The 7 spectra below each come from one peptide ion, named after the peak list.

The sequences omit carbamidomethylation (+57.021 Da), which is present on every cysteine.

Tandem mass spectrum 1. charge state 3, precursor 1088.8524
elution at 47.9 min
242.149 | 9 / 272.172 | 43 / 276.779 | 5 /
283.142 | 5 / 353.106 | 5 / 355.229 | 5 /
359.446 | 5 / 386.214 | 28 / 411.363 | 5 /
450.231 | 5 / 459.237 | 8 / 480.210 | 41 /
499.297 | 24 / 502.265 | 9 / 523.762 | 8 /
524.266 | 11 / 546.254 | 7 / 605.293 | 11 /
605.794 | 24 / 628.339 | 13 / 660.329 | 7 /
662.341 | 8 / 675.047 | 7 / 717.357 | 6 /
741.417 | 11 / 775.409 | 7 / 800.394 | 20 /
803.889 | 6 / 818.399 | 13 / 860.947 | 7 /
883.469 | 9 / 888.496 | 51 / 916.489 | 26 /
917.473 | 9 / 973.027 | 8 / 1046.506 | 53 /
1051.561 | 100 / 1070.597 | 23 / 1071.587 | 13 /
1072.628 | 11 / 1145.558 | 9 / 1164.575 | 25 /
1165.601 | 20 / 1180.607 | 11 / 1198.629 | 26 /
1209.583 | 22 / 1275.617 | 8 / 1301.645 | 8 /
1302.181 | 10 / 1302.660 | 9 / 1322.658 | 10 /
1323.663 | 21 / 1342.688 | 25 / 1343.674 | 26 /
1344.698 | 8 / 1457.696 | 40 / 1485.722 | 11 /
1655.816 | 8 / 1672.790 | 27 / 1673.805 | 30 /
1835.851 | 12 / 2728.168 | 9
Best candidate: (carb)-M(ox)VGYVSAGTVEYLYSQDGSFYFLELNPR [good]
PTMs: carbamylation on the N-terminus and oxidation on M1
Molecular formula: C149H214N34O47S
Precursor error: +7.1 ppm
Organism: Homo sapiens
Order taken from the database: M1-L13, S15-Q16, G18-S19, P27-R28
Interpreted peaks: 272.172 [y2+] | 386.214 [y3+] | 499.297 [y4+] | 628.339 [y5+] | 741.417 [y6+] | 888.496 [y7+] | 1051.561 [y8+] | 1180.607 [y9-H2O+] | 1198.629 [y9+] | 1342.688 [y11+] | 1457.696 [y12+] | 1672.790 [y14+] | 1673.805 [y14+ isotope] | 1835.851 [y15+]

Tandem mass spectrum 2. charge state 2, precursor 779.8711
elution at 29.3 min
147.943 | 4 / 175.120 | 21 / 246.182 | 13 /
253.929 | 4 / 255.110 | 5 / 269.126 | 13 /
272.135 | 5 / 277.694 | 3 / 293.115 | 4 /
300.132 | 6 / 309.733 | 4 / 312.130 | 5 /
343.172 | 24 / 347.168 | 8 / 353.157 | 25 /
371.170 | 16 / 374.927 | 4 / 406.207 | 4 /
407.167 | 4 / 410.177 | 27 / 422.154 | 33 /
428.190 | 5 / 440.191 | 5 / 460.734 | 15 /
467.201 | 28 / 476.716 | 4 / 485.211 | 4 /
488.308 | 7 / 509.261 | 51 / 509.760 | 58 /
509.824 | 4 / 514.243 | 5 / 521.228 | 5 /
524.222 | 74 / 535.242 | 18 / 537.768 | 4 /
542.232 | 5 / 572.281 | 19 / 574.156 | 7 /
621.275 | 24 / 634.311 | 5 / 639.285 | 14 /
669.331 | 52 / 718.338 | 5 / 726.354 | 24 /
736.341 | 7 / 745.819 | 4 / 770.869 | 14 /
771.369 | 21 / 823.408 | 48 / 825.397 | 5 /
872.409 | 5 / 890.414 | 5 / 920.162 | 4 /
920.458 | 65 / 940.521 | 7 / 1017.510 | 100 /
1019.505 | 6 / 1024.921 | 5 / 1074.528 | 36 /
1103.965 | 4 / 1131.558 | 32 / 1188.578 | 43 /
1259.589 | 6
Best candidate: GGAGGAGGGPPPGPPGAGDR [firm]
PTMs: none
Molecular formula: C64H99N23O23
Precursor error: -0.5 ppm
Organism: Homo sapiens
Order taken from the database: G1-G5, P15-A17, G18-D19
Interpreted peaks: 175.120 [y1+] | 269.126 [internal-GGGP] | 272.135 [y2-H2O+] | 300.132 [b5+] | 343.172 [a6+] | 347.168 [y3+] | 353.157 [b6-H2O+] | 371.170 [b6+] | 406.207 [internal-PGPPG] | 410.177 [b7-H2O+] | 428.190 [b7+] | 460.734 [y10++] | 467.201 [b8-H2O+] | 485.211 [b8+] | 509.261 [y11++] | 509.760 [y11++ isotope] | 524.222 [b9-H2O+] | 537.768 [y12++] | 542.232 [b9+] | 572.281 [y6+] | 621.275 [b10-H2O+] | 639.285 [b10+] | 669.331 [y7+] | 726.354 [y8+] | 736.341 [b11+] | 770.869 [precursor-H2O++] | 771.369 [precursor-NH3++] | 823.408 [y9+] | 872.409 [b13-H2O+] | 890.414 [b13+] | 920.458 [y10+] | 1017.510 [y11+] | 1074.528 [y12+] | 1131.558 [y13+] | 1188.578 [y14+]

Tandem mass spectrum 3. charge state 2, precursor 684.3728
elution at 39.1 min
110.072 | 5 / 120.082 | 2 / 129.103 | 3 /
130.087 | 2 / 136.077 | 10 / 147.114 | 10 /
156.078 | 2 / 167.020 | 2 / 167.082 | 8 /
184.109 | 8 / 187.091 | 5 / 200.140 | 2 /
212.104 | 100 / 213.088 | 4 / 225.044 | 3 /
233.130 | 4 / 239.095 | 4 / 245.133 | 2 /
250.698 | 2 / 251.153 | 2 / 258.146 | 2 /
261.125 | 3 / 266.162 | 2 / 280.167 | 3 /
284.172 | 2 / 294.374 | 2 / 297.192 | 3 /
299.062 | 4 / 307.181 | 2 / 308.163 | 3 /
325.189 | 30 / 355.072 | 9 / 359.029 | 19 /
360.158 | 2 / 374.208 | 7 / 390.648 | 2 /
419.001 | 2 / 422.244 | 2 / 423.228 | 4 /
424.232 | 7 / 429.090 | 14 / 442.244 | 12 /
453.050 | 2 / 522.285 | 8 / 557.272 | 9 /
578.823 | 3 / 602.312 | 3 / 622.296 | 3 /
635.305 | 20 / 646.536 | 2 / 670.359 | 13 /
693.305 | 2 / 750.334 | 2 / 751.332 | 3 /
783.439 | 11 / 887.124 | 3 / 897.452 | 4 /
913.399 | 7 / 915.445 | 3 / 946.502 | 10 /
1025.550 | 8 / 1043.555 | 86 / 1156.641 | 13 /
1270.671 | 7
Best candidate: PNLPYLIDGTHK [firm]
PTMs: none
Molecular formula: C63H98N16O18
Precursor error: +4.8 ppm
Organism: Homo sapiens
Order taken from the database: G9-T10
Interpreted peaks: 110.072 [H immonium] | 129.103 [y1-H2O+] | 130.087 [y1-NH3+] | 136.077 [Y immonium] | 147.114 [y1+] | 184.109 [a2+] | 212.104 [b2+] | 233.130 [internal-PY-CO] | 261.125 [internal-PY] | 266.162 [y2-H2O+] | 284.172 [y2+] | 297.192 [a3+] | 307.181 [b3-H2O+] | 308.163 [b3-NH3+] | 325.189 [b3+] | 374.208 [internal-LPY] | 422.244 [b4+] | 424.232 [y4-H2O+] | 442.244 [y4+] | 522.285 [y9++] | 557.272 [y5+] | 578.823 [y10++] | 602.312 [b11-H2O++] | 670.359 [y6+] | 783.439 [y7+] | 946.502 [y8+] | 1025.550 [y9-H2O+] | 1043.555 [y9+] | 1156.641 [y10+] | 1270.671 [y11+]

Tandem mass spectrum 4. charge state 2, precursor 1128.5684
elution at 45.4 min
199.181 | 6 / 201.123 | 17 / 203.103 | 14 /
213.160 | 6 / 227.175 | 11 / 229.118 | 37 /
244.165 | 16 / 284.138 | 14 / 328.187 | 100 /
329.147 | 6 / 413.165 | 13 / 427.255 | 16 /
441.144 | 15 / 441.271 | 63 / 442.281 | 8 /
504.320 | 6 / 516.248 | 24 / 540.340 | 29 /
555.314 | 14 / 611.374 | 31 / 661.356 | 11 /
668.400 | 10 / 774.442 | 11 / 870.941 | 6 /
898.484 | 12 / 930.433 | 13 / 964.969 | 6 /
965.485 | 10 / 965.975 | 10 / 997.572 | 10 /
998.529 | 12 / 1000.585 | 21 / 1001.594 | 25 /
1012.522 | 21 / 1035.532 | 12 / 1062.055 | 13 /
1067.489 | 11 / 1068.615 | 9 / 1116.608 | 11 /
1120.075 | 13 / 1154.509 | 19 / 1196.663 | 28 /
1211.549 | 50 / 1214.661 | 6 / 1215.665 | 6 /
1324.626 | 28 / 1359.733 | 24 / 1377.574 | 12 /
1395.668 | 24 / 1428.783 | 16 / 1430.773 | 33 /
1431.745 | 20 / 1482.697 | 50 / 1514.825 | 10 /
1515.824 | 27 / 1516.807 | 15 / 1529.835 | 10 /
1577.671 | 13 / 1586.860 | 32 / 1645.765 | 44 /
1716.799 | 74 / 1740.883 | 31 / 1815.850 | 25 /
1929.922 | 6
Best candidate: DIVLVAYSALGSHREEPWVD [firm]
PTMs: none
Molecular formula: C102H154N26O32
Precursor error: +0.0 ppm
Order taken from the database: D1-I2, R14-E16, P17-W18
Interpreted peaks: 201.123 [a2+] | 213.160 [internal-IV] | 229.118 [b2+] | 284.138 [internal-PW] | 328.187 [b3+] | 441.271 [b4+] | 516.248 [y4+] | 540.340 [b5+] | 611.374 [b6+] | 774.442 [b7+] | 870.941 [b16++] | 930.433 [y7+] | 964.969 [y17++] | 1012.522 [b18++] | 1062.055 [b19++] | 1067.489 [y8+] | 1120.075 [precursor-NH3++] | 1154.509 [y9+] | 1211.549 [y10+] | 1324.626 [y11+] | 1395.668 [y12+] | 1482.697 [y13+] | 1645.765 [y14+] | 1716.799 [y15+] | 1740.883 [b16+] | 1815.850 [y16+]
Likely co-fragmented peptide: LLEAQIASGGVVDPVNSVFLPK/2 at m/z 1127.13, with 227.175 [b2+] | 244.165 [y2+] | 427.255 [b4+] | 504.320 [y4+] | 555.314 [b5+] | 668.400 [b6+] | 1000.585 [y9+] | 1514.825 [y15+]

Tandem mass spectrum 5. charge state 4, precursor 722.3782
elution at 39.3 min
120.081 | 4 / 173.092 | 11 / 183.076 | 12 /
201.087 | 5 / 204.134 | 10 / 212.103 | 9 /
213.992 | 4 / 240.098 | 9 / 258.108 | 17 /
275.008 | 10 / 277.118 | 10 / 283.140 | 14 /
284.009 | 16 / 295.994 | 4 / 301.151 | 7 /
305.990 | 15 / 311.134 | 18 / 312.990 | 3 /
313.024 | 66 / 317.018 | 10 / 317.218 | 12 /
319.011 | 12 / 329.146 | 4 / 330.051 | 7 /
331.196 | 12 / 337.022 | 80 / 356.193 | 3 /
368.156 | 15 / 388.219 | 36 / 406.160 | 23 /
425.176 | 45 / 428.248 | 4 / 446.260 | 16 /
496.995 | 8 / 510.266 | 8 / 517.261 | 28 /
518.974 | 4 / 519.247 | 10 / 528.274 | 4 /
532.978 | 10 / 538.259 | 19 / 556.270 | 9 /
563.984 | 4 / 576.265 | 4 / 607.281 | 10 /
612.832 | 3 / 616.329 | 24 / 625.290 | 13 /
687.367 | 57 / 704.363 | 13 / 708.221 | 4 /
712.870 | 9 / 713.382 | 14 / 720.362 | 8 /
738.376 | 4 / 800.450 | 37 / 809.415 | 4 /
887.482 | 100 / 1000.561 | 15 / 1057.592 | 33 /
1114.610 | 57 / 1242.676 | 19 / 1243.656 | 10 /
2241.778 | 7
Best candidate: EAGVPAEFSIWTREAGAGGLSIAVEGPSK [good]
PTMs: none
Molecular formula: C128H200N34O42
Precursor error: +9.6 ppm
Organism: Homo sapiens
Order taken from the database: E1-A2, V4-A15, G16-A17, P27-K29
Interpreted peaks: 120.081 [F immonium] | 173.092 [a2+] | 183.076 [b2-H2O+] | 201.087 [b2+] | 240.098 [b3-H2O+] | 258.108 [b3+] | 277.118 [internal-EF] | 329.146 [internal-EAGA] | 331.196 [y3+] | 388.219 [y4+] | 517.261 [y5+] | 612.832 [y14-H2O++] | 616.329 [y6+] | 687.367 [y7+] | 712.870 [y16-H2O++] | 800.450 [y8+] | 887.482 [y9+] | 1000.561 [y10+] | 1057.592 [y11+] | 1114.610 [y12+] | 1242.676 [y14+]

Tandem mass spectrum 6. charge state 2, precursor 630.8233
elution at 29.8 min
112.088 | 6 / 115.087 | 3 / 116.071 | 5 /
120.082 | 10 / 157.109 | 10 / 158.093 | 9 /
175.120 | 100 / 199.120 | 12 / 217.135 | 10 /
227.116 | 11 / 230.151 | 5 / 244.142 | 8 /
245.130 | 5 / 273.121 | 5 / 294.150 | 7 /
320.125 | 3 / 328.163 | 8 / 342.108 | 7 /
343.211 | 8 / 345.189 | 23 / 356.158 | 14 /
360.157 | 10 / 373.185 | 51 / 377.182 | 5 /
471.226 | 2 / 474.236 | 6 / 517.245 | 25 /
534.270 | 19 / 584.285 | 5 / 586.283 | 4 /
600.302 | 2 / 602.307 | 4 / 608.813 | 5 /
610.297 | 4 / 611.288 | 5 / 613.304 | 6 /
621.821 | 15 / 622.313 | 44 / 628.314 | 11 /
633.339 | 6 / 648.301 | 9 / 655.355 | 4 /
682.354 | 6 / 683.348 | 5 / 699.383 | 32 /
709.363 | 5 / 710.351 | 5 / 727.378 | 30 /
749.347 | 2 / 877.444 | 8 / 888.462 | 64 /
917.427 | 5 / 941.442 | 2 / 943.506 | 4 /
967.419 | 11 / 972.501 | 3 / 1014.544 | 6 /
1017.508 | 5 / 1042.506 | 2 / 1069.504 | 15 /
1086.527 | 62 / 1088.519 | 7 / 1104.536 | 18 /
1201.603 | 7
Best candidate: RSEPGTVPFDR [firm]
PTMs: none
Molecular formula: C54H85N17O18
Precursor error: +4.9 ppm
Organism: Homo sapiens
Order taken from the database: P4-T6, P8-D10
Interpreted peaks: 112.088 [R-NH3 immonium] | 120.082 [F immonium] | 157.109 [y1-H2O+] | 158.093 [y1-NH3+] | 175.120 [y1+] | 217.135 [internal-PF-CO] | 227.116 [b2-NH3+] | 244.142 [b2+] | 245.130 [internal-PF] | 273.121 [y2-NH3+] | 345.189 [a3+] | 356.158 [b3-NH3+] | 360.157 [internal-PFD] | 373.185 [b3+] | 517.245 [y4-NH3+] | 534.270 [y4+] | 610.297 [b6-H2O+] | 611.288 [b6-NH3+] | 621.821 [precursor-H2O++] | 622.313 [precursor-NH3++] | 628.314 [b6+] | 633.339 [y5+] | 699.383 [a7+] | 709.363 [b7-H2O+] | 710.351 [b7-NH3+] | 727.378 [b7+] | 888.462 [y8+] | 1017.508 [y9+] | 1069.504 [b10-NH3+] | 1086.527 [b10+] | 1104.536 [y10+]

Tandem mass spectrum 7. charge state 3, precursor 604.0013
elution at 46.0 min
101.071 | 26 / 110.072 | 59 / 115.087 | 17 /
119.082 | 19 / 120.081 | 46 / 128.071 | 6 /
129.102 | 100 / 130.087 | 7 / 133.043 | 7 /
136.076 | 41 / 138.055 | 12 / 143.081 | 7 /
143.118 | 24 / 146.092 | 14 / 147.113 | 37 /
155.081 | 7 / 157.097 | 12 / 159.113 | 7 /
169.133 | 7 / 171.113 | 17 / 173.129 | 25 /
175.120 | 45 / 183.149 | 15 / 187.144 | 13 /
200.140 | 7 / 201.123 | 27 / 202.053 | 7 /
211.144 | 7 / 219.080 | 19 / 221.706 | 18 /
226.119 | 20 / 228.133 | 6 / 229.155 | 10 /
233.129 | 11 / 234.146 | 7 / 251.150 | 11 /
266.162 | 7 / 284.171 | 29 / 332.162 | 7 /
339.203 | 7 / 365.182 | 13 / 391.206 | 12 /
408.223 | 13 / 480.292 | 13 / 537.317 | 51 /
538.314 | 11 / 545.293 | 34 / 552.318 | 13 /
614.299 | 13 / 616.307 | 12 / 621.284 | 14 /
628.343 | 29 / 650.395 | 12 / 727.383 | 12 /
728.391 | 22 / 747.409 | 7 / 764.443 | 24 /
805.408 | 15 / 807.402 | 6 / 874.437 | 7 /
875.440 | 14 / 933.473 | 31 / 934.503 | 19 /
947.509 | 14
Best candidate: KTSEVPYAGINIGPVHK [firm]
PTMs: none
Molecular formula: C82H132N22O24
Precursor error: +2.0 ppm
Organism: Homo sapiens
Order taken from the database: K1-S3, E4-V5, P6-Y7, A8-G9, P14-V15
Interpreted peaks: 110.072 [H immonium] | 129.102 [y1-H2O+] | 130.087 [y1-NH3+] | 136.076 [Y immonium] | 147.113 [y1+] | 266.162 [y2-H2O+] | 284.171 [y2+] | 332.162 [internal-PYA] | 391.206 [internal-GPVH] | 480.292 [y4+] | 537.317 [y5+] | 545.293 [b5+] | 616.307 [internal-PYAGIN] | 628.343 [b12-H2O++] | 650.395 [y6+] | 747.409 [y14++] | 764.443 [y7+] | 805.408 [b7+] | 933.473 [b9+]

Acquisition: The biological material was derived from Homo sapiens. Fragmented using HCD.